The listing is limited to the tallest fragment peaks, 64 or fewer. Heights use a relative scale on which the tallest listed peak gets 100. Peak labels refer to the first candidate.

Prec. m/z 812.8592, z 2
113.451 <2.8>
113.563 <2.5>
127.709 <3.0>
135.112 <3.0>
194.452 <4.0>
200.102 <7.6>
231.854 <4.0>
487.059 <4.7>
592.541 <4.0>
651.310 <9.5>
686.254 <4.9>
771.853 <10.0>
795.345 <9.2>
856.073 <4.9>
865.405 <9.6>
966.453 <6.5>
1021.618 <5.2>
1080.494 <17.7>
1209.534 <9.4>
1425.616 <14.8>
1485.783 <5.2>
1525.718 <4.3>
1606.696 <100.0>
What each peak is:
651.31 → y5+
865.41 → y7+ +DV
966.45 → y8+ +T
1080.49 → y9+ +N
1209.53 → y10+ +E
1425.62 → y12+ +SE
200.10 → b2+ +QA
Putative peptide: QASEENTDVETVM[+15.9949]R
Certainty: good
Mods: oxidation on M13
Formula: C63H105N19O29S
Monoisotopic mass: 1623.7046 Da
Error: -0.5 ppm
Intensity explained: 30%
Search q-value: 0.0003
From protein: Supervillin (Svil, Q8K4L3)
Protein positions: 995-1008
Order taken from the database: Q1-A2, S3-E4, D8-V9, E10-R14

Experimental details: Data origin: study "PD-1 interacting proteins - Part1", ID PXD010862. The biological source of the sample is Mus musculus. Sample details: material: CD4+ effector T cells; extract: Strep-Tactin affinity purification of PD-1 complexes. The peptides come from proteins digested with trypsin. The peptides were measured on Orbitrap Fusion Lumos. Fragment m/z values are singly charged equivalents where a charge could be assigned, and as recorded otherwise.